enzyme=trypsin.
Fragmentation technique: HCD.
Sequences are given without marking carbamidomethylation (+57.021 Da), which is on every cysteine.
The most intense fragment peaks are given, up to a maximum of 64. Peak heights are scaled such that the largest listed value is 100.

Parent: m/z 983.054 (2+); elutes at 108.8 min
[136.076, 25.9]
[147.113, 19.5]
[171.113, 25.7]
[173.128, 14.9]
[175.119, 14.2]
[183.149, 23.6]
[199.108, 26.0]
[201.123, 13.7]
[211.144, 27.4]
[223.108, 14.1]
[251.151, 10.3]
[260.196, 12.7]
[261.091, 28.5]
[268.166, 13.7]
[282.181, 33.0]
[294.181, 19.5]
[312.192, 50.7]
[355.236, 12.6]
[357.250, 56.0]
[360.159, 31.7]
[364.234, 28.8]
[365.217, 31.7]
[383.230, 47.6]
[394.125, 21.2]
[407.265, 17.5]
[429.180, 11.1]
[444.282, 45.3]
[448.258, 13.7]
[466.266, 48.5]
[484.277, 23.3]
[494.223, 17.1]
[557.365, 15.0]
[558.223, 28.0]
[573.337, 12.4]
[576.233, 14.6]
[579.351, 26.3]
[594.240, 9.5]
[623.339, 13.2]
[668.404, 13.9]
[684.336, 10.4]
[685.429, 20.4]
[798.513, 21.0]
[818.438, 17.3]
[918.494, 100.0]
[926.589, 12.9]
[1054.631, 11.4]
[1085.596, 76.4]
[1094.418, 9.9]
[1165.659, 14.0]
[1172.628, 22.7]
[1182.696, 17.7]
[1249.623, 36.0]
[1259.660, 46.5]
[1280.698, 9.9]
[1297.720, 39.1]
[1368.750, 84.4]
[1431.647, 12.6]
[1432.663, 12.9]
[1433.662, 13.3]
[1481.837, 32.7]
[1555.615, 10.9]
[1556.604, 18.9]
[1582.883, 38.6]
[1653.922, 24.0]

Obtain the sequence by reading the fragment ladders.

The precursor, m/z 983.054 with charge state 2+, has neutral mass 1964.093 Da.

We read the y series from the C-terminus, starting from water plus a proton (19.018):
y1 147.113: +128.095 = K
y2 260.196: +113.083 = L/I
y3 357.250: +97.054 = P
y4 444.282: +87.032 = S
y5 557.365: +113.083 = L/I
y6 685.429: +128.064 = Q
y7 798.513: +113.084 = L/I
y9 1054.631: +256.118 = a gap consistent with Q + Q
y10 1182.696: +128.065 = Q
y11 1297.720: +115.024 = D
y12 1368.750: +71.030 = A
y13 1481.837: +113.087 = L/I
y14 1582.883: +101.046 = T
y15 1653.922: +71.039 = A
MH+ exceeds the last y ion by 311.18, corresponding to a gap, not read here

b ladder from the N-terminus, baseline proton = 1.007:
b2 199.108: +198.101 = a gap that may be P + T (this step gives no order)
b3 312.192: +113.084 = L/I
b4 383.230: +71.038 = A
b5 484.277: +101.047 = T
b7 668.404: +184.127 = a gap that may be A + L/I (this step gives no order)
b(n) 1280.698: +612.294 = a gap, not read here

So far the sequence reads [198.101]LATLADQ[256.118]LQLSPLK, with masses in place of the unread parts. Leu and Ile weigh the same, so both are written L.

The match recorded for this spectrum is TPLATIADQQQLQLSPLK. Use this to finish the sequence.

- TP: calculated 198.100, observed 198.101
- QQ: calculated 256.117, observed 256.118
The peptide's calculated mass is 1964.094 Da.

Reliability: 0.99
Peak annotations:
147.113,y1
260.196,y2
357.250,y3
444.282,y4
557.365,y5
685.429,y6
798.513,y7
1054.631,y9
1182.696,y10
1297.720,y11
1368.750,y12
1481.837,y13
1582.883,y14
1653.922,y15
199.108,b2
312.192,b3
383.230,b4
484.277,b5
668.404,b7
1280.698,b12
1165.659,y10-17
294.181,b3-18
365.217,b4-18
466.266,b5-18
579.351,b6-18
171.113,a2
355.236,a4
173.128,LS-28 internal
183.149,PL-28 internal
201.123,LS internal
211.144,PL internal
282.181,PLA internal